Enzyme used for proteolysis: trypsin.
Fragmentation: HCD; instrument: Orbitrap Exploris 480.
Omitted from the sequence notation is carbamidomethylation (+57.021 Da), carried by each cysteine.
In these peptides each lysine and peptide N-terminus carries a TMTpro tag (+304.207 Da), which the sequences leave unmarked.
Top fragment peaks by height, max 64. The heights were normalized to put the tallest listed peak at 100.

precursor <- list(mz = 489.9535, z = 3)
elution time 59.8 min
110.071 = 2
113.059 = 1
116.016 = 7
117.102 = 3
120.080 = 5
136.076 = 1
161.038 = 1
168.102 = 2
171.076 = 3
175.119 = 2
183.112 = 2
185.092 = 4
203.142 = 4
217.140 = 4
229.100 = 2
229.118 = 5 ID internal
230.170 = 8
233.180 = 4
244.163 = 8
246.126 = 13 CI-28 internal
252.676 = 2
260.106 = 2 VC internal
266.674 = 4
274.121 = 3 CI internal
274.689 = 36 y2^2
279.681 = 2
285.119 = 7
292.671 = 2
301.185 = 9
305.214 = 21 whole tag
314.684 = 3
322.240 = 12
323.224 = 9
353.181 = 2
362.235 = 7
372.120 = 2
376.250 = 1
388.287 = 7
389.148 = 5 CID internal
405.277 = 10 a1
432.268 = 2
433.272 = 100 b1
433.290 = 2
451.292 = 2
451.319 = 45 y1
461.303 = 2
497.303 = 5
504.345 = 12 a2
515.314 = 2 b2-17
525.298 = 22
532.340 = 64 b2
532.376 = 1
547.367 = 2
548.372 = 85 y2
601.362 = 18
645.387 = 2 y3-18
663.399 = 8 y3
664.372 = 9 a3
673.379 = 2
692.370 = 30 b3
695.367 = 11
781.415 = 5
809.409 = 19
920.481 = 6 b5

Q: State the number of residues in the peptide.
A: Residues: 7.

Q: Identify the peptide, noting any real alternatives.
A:
- QVCIDPK [99%]

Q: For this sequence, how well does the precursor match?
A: The theoretical value, m/z 489.9544, yields a relative error of -1.7 ppm.

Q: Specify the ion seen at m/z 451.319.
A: Peak at m/z 451.319, assigned y1: the last residue (K), charge 1+.

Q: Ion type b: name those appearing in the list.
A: b1, b2, b3 and b5.